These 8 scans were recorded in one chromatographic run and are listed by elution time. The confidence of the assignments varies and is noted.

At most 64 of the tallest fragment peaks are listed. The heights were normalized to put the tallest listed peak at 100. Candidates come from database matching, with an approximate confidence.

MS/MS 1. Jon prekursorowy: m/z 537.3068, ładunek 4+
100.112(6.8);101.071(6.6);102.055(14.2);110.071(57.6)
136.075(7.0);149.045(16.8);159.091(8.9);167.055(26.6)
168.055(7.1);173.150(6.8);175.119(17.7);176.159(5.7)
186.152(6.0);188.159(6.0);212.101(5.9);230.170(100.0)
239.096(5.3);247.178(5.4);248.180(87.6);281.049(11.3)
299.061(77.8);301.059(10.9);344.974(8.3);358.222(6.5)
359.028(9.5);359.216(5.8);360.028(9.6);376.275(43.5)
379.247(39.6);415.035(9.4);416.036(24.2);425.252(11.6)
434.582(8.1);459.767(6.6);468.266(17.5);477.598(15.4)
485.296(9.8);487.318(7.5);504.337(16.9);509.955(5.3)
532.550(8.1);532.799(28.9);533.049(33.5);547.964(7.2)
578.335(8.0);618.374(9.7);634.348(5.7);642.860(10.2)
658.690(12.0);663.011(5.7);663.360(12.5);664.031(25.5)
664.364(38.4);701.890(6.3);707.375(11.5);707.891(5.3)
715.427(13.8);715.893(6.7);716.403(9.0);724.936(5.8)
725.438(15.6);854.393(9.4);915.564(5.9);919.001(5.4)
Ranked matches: {"(tmt)-EK(tmt)NRWEEPNQK(tmt) at M+1": "99%"}
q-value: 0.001
Precursor neutral mass: 2145.198 Da (M+1 peak)
Annotated peaks:
101.071 → imm Q
102.055 → imm E
159.091 → imm W
230.170 → intact tag
358.222 → y4²⁺
359.216 → b1
376.275 → y1
434.582 → b6³⁺
477.598 → b7³⁺
485.296 → b4-NH3²⁺
504.337 → y2
509.955 → b8³⁺
532.550 → parent-H2O⁴⁺
532.799 → parent-NH3⁴⁺
533.049 → parent-NH3⁴⁺ iso1
547.964 → b9³⁺
578.335 → b5-NH3²⁺
618.374 → y3
642.860 → b6-NH3²⁺
707.375 → b7-NH3²⁺
715.427 → y4
715.893 → b7²⁺

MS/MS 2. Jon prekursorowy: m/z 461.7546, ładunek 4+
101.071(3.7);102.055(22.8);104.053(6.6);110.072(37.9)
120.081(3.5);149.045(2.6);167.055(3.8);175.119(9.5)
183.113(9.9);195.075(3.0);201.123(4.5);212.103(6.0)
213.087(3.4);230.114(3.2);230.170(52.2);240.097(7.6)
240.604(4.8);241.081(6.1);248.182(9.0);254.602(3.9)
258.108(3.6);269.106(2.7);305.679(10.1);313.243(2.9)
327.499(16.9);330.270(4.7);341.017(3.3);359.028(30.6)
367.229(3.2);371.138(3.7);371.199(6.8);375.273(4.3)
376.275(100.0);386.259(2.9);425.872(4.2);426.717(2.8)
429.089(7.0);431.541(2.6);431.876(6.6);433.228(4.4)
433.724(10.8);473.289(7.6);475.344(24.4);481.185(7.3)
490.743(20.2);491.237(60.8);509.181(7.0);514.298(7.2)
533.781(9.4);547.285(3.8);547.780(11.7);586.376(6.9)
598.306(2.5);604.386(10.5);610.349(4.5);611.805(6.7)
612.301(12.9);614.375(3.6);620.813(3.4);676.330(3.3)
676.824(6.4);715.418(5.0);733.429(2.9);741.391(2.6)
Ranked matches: {"QEMHK(tmt)DLEEVK(tmt)": "99%"}
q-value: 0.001
Precursor neutral mass: 1842.989 Da
Annotated peaks:
101.071 → a1
102.055 → imm E
104.053 → imm M
110.072 → imm H
230.114 → a2
230.170 → intact tag
240.097 → b2-H2O
241.081 → b2-NH3
254.602 → b4-H2O²⁺
258.108 → b2
269.106 → int(MH)
371.138 → b3-H2O
371.199 → b7³⁺
376.275 → y1
433.228 → b5-H2O²⁺
433.724 → b5-NH3²⁺
473.289 → int(K(tmt)D)
475.344 → y2
490.743 → b6-H2O²⁺
491.237 → b6-NH3²⁺
509.181 → b4-NH3
547.285 → b7-H2O²⁺
547.780 → b7-NH3²⁺
586.376 → y3-H2O
604.386 → y3
610.349 → int(HK(tmt)D)
611.805 → b8-H2O²⁺
612.301 → b8-NH3²⁺
620.813 → b8²⁺
676.330 → b9-H2O²⁺
676.824 → b9-NH3²⁺
715.418 → y4-H2O
733.429 → y4
741.391 → int(MHK(tmt)D)

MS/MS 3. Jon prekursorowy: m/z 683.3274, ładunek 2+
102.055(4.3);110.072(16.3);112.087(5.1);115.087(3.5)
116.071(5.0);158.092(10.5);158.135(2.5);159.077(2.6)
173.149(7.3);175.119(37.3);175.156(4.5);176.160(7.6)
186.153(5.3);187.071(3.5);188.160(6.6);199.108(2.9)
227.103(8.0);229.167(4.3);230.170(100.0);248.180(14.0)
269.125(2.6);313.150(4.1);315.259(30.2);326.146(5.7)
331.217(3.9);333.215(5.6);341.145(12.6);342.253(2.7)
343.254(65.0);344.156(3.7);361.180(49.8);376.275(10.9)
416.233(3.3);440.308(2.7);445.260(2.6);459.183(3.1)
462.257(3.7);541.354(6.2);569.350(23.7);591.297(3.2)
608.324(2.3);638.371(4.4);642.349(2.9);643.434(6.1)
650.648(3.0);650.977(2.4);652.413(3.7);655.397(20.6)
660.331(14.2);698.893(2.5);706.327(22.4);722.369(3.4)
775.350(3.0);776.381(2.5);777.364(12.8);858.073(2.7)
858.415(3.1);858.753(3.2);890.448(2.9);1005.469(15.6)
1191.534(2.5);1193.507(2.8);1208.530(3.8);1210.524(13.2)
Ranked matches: {"(tmt)-MTEDAIDGER": "98%"}
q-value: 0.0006
Precursor neutral mass: 1364.640 Da
Annotated peaks:
102.055 → imm E
112.087 → imm R-NH3
158.092 → y1-NH3
175.119 → y1
230.170 → intact tag
333.215 → a1
344.156 → y3-NH3
361.180 → y3
459.183 → y4-NH3
462.257 → b2
591.297 → b3
660.331 → y6
706.327 → b4
775.350 → y7
777.364 → b5
890.448 → b6
1005.469 → b7
1191.534 → b9

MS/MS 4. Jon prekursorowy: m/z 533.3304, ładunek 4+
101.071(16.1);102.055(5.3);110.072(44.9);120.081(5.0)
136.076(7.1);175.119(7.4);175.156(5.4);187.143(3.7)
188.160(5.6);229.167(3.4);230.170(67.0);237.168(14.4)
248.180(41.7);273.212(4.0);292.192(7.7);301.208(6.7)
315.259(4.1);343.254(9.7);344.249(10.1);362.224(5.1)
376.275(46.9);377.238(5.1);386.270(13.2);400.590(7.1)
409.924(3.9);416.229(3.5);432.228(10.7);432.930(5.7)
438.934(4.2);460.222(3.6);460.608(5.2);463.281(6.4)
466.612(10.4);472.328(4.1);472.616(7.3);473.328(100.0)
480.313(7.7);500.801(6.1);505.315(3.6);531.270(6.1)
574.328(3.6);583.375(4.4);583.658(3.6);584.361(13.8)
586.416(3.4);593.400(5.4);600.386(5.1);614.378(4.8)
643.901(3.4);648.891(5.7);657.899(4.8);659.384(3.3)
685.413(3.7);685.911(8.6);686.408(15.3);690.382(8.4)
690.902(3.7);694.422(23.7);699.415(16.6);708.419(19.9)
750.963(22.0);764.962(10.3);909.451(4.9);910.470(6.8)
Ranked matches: {"(tmt)-RPPRPPSPISTIQPK(tmt) at M+1": "99%"}
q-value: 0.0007
Precursor neutral mass: 2129.292 Da (M+1 peak)
Annotated peaks:
101.071 → imm Q
230.170 → intact tag
237.168 → y2²⁺
376.275 → y1
386.270 → b1
409.924 → b9³⁺
438.934 → b10³⁺
472.616 → b11³⁺
473.328 → y2
500.801 → b7-NH3²⁺
583.375 → y3-H2O
584.361 → y3-NH3
614.378 → b9²⁺
648.891 → y10²⁺
657.899 → b10²⁺
699.415 → b11-H2O²⁺
708.419 → b11²⁺
764.962 → b12²⁺

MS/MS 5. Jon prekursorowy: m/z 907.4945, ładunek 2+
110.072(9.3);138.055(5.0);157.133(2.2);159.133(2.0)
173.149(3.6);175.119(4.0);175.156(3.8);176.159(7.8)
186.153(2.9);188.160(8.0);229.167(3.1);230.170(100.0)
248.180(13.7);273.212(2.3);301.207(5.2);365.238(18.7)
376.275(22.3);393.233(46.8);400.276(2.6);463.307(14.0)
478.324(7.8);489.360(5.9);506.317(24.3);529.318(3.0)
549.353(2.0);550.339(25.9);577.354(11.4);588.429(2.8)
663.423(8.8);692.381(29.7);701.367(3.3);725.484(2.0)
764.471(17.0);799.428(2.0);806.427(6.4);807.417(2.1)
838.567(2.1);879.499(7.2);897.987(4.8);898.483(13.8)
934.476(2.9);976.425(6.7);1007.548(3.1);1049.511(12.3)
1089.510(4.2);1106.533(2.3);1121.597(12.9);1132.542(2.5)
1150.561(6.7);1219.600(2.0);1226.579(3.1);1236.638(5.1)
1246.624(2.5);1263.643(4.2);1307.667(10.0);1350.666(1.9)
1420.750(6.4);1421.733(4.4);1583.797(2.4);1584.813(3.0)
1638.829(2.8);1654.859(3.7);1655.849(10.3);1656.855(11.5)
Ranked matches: {"(tmt)-AVEGDC(cam)DIHVLK(tmt)": "95%"}
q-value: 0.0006
Precursor neutral mass: 1812.974 Da
Annotated peaks:
110.072 → imm H
230.170 → intact tag
273.212 → a1
301.207 → b1
376.275 → y1
400.276 → b2
489.360 → y2
529.318 → b3
588.429 → y3
701.367 → b5
725.484 → y4
838.567 → y5
976.425 → b7
1089.510 → b8

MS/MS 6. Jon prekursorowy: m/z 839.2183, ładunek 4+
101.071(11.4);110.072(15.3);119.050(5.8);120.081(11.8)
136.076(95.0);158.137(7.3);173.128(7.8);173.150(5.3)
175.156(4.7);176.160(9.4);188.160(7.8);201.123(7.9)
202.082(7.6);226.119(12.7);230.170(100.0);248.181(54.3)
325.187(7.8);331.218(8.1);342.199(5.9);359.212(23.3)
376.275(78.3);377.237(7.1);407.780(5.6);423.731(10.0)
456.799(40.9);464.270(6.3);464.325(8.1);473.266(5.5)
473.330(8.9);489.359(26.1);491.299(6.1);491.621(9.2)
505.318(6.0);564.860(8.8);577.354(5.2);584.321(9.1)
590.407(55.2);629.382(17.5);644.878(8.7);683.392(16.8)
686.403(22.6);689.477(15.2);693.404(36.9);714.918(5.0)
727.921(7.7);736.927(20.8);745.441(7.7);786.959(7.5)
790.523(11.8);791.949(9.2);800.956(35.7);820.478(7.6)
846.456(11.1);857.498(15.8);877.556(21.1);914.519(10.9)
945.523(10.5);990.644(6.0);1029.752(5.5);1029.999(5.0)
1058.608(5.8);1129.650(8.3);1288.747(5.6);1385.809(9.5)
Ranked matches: {"(tmt)-K(tmt)QVLSNENTQLNSNN(deam)GYLSTVTIK(tmt)": "70%", "(tmt)-K(tmt)QVLSNENTQLNSN(deam)NGYLSTVTIK(tmt)": "15%", "something else": "15%"}
Precursor neutral mass: 3352.844 Da
Annotated peaks under the best match:
101.071 → imm Q
136.076 → imm Y
173.128 → int(LS-CO)
201.123 → int(LS)
202.082 → int(SN)
230.170 → intact tag
376.275 → y1
407.780 → b3²⁺
464.325 → b4²⁺
489.359 → y2
564.860 → b6²⁺
577.354 → y8²⁺
590.407 → y3
629.382 → b7²⁺
686.403 → b8²⁺
689.477 → y4
727.921 → b9-H2O²⁺
736.927 → b9²⁺
790.523 → y5
791.949 → b10-H2O²⁺
800.956 → b10²⁺
857.498 → b11²⁺
877.556 → y6
914.519 → b12²⁺
990.644 → y7

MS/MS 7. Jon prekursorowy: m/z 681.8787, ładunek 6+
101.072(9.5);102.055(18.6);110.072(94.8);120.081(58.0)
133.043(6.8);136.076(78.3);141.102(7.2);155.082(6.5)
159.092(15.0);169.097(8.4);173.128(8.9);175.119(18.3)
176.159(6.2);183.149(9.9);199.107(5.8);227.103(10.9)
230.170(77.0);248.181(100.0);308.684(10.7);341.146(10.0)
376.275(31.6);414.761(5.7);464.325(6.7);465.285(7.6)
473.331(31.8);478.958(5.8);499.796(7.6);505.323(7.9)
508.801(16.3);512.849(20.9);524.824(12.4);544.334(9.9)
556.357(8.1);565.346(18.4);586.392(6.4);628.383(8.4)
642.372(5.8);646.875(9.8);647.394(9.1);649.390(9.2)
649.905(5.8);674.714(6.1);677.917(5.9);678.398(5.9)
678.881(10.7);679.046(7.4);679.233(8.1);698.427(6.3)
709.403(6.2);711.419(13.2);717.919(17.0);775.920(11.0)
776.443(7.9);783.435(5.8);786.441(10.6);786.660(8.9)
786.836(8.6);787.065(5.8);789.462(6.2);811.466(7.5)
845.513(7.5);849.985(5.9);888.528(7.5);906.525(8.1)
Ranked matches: {"(tmt)-RTEVLTSLYEEAVK(tmt)EDN(deam)TIHWTRPQK(tmt)PR at M+1": "70%", "(tmt)-RTEVLTSLYEEAVK(tmt)EDNTIHWTRPQK(tmt)PR at M+2": "20%"}
A deamidated peptide is hard to tell from a heavier isotope of the unmodified one.
Precursor neutral mass: 4085.229 Da (M+1 peak)
Annotated peaks under the best match:
101.072 → imm Q
102.055 → imm E
110.072 → imm H
136.076 → imm Y
159.092 → imm W
175.119 → y1
230.170 → intact tag
308.684 → b3²⁺
414.761 → b5²⁺
465.285 → b6²⁺
499.796 → b7-H2O²⁺
508.801 → b7²⁺
565.346 → b8²⁺
646.875 → b9²⁺
649.390 → y8²⁺
678.881 → parent-NH3⁶⁺
679.046 → parent-NH3⁶⁺ iso1
709.403 → y9-NH3²⁺
717.919 → y9²⁺
775.920 → b11²⁺

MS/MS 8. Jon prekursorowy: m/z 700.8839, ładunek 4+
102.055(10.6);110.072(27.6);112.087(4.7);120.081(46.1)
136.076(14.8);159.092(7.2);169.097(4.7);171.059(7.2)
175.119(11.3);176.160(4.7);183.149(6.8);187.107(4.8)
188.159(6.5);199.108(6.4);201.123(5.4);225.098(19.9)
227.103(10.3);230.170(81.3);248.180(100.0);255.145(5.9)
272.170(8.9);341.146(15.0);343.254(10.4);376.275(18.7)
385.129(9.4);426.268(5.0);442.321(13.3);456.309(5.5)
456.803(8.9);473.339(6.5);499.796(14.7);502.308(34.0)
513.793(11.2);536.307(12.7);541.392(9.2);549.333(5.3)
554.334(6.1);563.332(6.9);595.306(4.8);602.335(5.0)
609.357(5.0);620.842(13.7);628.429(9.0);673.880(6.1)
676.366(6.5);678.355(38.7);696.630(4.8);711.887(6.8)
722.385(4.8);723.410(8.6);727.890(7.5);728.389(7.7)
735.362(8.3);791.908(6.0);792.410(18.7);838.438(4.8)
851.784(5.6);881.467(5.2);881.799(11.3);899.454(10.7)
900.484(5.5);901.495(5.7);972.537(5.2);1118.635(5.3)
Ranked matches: unidentified
Precursor neutral mass: 2799.506 Da

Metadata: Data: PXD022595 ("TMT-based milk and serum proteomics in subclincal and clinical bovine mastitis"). organism=Bos taurus. Naturally occurring bovine mastitis was studied by quantifying milk and serum proteome changes in healthy cows, cows with subclinical mastitis and cows with clinical mastitis. Samples from individual cows were TMT sixplex labelled together with a pooled internal standard and analysed by shotgun LC-MS/MS; these runs are the serum sets. Experimental condition: material: serum. The digestion used trypsin. The mass spectrometer was Q Exactive.